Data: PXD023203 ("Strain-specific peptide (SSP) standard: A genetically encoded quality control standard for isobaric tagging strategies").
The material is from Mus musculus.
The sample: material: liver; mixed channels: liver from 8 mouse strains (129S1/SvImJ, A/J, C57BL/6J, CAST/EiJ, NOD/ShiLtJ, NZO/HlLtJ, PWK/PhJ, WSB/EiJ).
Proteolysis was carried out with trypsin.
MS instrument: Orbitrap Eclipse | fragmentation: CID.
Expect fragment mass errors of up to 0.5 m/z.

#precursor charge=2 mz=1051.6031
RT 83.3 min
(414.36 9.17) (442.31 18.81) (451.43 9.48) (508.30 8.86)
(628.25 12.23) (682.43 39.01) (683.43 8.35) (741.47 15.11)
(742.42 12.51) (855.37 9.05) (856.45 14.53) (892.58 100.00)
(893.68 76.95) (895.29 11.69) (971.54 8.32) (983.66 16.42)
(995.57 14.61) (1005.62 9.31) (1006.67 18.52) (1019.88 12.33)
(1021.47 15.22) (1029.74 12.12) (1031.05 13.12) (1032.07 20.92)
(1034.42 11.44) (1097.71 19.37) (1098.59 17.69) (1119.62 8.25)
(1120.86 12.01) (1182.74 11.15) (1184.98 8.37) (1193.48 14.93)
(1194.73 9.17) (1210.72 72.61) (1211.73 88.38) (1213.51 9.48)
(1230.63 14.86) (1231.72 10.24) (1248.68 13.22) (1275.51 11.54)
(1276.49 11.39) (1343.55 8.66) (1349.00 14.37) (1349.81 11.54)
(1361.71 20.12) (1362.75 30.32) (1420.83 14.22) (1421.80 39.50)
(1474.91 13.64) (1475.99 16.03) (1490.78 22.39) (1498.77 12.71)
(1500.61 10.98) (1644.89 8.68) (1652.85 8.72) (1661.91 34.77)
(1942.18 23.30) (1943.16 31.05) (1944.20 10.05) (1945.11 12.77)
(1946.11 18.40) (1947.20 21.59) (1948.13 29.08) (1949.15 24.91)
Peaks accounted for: 451.43 y1 +K[+304.2071]; 508.30 y2 +G; 682.43 y4 +SS; 892.58 y6 +PI; 1005.62 y7 +L; 1119.62 y8 +N; 1361.71 y10 +NQ; 1474.91 y11 +L; 442.31 b1 +[+304.2071]-H; 628.25 b2 +W; 741.47 b3 +L; 855.37 b4 +N; 983.66 b5 +Q; 1097.71 b6 +N; 1210.72 b7 +L; 1420.83 b9 +PI; 1490.78 b10-NH3; 414.36 a1; 1182.74 a7; 683.43 y4 isotope
Rank 1: [+304.2071]-HWLNQNLPISSGK[+304.2071] [near certain, 99%]
Modifications: a TMTpro tag on the N-terminus and a TMTpro tag on K13
Formula: C83[13C]14H154N22[15N]4O25
Calculated monoisotopic mass: 2101.1930 Da
Precursor mass error: -0.6 ppm
Intensity explained: 34%
Cleavages seen: 10 of 12
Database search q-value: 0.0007
Species: Mus musculus
Measured neutral mass: 2101.192 Da
Order taken from the database: P8-I9